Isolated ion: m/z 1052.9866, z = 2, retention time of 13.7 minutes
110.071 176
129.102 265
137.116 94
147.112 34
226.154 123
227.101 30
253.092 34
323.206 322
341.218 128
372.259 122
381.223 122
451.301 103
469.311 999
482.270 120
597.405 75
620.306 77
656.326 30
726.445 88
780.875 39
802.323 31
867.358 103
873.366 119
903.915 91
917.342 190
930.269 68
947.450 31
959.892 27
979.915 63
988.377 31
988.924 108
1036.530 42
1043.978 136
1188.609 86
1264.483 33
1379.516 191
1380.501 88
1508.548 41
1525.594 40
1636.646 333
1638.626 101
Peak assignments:
y1: 147.112
y3: 372.259
y4: 469.311
y5: 597.405
y6: 726.445
y10: 1188.609
b6: 802.323
b7: 917.342
b8: 988.377
b10: 1264.483
b11: 1379.516
b12: 1508.548
b13: 1636.646
b14(2+): 867.358
b16(2+): 979.915
y1-18: 129.102
y4-18: 451.301
parent-18(2+): 1043.978
int. KP: 226.154
int. KPP: 323.206
Candidates: {"REEEEEDAFEDEKPPKK": "confident, 99%"}
Modifications: none
Formula: C89H137N23O36
Explained intensity: 68%
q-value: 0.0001
From protein: DNA repair protein complementing XP-C cells (XPC, Q01831)
Position in protein: 29-45
Measured neutral mass: 2103.959 Da

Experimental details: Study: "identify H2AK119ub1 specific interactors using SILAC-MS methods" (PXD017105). Sampled organism(s): Homo sapiens. Experimental condition: strain: HEK293T; material: nuclear extract pull-down; extract: mononucleosome pull-down, in-gel digest; bait: H2AK119ub1 mononucleosome and unmodified H2A mononucleosome mixed. Proteolysis: trypsin. Instrument = Q Exactive; fragmentation = HCD.